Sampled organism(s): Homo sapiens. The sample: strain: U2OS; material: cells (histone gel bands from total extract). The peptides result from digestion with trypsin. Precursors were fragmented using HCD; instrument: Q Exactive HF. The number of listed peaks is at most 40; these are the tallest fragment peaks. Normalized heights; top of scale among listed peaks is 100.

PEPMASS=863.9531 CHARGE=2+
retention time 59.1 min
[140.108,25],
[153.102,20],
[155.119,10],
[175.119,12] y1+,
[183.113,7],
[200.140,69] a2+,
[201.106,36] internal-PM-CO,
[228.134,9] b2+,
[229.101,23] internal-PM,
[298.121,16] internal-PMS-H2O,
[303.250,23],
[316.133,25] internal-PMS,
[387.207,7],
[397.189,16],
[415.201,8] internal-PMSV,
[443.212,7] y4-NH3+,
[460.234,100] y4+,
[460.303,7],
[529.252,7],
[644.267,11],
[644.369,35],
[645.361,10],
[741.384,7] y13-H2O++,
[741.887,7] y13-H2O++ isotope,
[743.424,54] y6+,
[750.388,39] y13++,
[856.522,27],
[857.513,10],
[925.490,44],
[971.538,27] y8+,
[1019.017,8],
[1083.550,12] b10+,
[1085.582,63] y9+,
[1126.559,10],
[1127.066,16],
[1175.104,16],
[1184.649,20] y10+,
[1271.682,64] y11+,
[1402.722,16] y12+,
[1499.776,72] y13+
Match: NIPMSVNDIVK[Propionyl]PGMR - strong, 90%
Modified residues: propionylation on K11; Calculated mass: 1725.8906 Da; Precursor mass error: +0.6 ppm; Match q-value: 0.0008; Order not fixed by the main ion series: N1-I2, D8-I9, P12-M14